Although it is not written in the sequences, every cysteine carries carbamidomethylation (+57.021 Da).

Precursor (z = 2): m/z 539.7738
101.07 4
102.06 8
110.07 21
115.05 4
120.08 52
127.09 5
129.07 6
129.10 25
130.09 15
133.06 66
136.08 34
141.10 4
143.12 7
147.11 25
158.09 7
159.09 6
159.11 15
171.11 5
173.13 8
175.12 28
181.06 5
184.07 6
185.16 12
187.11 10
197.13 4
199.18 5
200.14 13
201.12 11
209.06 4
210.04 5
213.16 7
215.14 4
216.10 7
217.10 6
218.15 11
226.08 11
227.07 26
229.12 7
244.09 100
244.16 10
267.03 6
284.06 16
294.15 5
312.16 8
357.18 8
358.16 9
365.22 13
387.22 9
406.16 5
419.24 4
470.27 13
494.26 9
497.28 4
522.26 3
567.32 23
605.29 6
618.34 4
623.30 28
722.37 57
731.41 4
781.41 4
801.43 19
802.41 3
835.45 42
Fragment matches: 147.11 y1; 218.15 y2; 365.22 y3; 494.26 y4; 623.30 y5; 312.16 y5^2; 722.37 y6; 835.45 y7; 244.09 b2; 357.18 b3; 129.10 y1-H2O; 130.09 y1-NH3; 200.14 y2-H2O; 201.12 y2-NH3; 605.29 y5-H2O; 226.08 b2-H2O; 227.07 b2-NH3; 216.10 a2; 185.16 internal IV-CO; 213.16 internal IV; 229.12 internal VE; 358.16 internal VEE; 406.16 internal EEF; 101.07 imm(Q); 102.06 imm(E); 120.08 imm(F)
Proposed sequence: DQIVEEFAK, probability 99%
Modifications: none
Theoretical neutral mass: 1077.5342 Da
Precursor error: -1.1 ppm
Explained intensity: 57%
Bond coverage: 7 of 8
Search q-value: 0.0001
Protein: Synaptotagmin binding, cytoplasmic RNA interacting protein, like isoform X1 (syncripl, A0AC58HM69)
Organism: Danio rerio
Order taken from the database: D1-Q2

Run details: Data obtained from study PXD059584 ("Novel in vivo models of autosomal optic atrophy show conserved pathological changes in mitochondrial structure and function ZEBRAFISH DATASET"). The sample under study is from Danio rerio. Recorded for this sample: material: larval heads. The protease here was trypsin. Measurements were performed with Q Exactive as the instrument. Where isotope peaks gave a fragment's charge, it was converted to its singly charged m/z.